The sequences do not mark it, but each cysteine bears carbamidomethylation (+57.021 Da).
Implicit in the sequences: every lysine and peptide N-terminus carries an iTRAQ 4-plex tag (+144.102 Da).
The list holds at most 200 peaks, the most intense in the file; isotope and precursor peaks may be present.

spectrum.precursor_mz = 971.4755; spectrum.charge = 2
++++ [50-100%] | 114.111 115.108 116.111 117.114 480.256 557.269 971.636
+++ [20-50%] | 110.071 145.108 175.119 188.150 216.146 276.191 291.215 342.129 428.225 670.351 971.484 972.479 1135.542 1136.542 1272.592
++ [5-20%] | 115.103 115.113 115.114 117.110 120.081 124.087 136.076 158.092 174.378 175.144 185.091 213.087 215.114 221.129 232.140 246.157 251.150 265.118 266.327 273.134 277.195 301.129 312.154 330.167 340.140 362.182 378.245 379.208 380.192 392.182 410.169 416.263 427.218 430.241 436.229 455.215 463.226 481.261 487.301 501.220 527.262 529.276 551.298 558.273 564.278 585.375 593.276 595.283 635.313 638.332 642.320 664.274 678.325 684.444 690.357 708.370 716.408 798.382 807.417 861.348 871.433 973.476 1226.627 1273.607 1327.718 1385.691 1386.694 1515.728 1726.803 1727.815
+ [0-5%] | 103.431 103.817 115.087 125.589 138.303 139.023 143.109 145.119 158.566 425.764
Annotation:
reporter ion 115.108
y4 480.256
reporter ion 114.111
reporter ion 116.111
reporter ion 117.114
b4 557.269
y9 1135.542
int PDE 342.129
whole tag 145.108
b3 428.225
y1 175.119
b1 216.146
b5 670.351
y10 1272.592
y9+i 1136.542
a1 188.150
imm. H 110.071
int HY 301.129
int PD 213.087
y7 871.433
int PDEL 455.215
y5 595.283
y3 379.208
imm. Y 136.076
b6 807.417
y2 232.140
int LH 251.150
y3-NH3 362.182
int HY-CO 273.134
y14 1726.803
y2-NH3 215.114
int ELH 380.192
y7-H2O(2+) 427.218
y14+i 1727.815
y4+i 481.261
y6 708.370
y11+i 1386.694
int YT 265.118
y1-NH3 158.092
reporter ion 115.114
reporter ion 117.110
b8-H2O(2+) 527.262
y6-H2O 690.357
reporter ion 115.113
reporter ion 115.103
y11 1385.691
int LDT 330.167
b4+i 558.273
int YLD 392.182
y4-NH3 463.226
a4 529.276
int PD-CO 185.091
int LDT-H2O 312.154
imm. F 120.081
Call: APDELHYTYLDTFGR
Assignment confidence: 99%
Mass error: -1.3 ppm
Cleavages seen: 12 of 14
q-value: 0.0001
Source protein: Dolichyl-diphosphooligosaccharide--protein glycosyltransferase subunit 1 (Rpn1, Q91YQ5)
Protein's organism: Mus musculus
Precursor neutral mass: 1940.936 Da

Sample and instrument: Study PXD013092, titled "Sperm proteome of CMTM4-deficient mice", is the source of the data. The material is from Mus musculus. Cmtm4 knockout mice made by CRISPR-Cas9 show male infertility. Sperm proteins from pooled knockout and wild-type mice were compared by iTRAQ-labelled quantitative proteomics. Recorded for this sample: material: sperm; itraq mix: Cmtm4 knockout and wild type. Digestion enzyme: trypsin. The measurements were made on Q Exactive.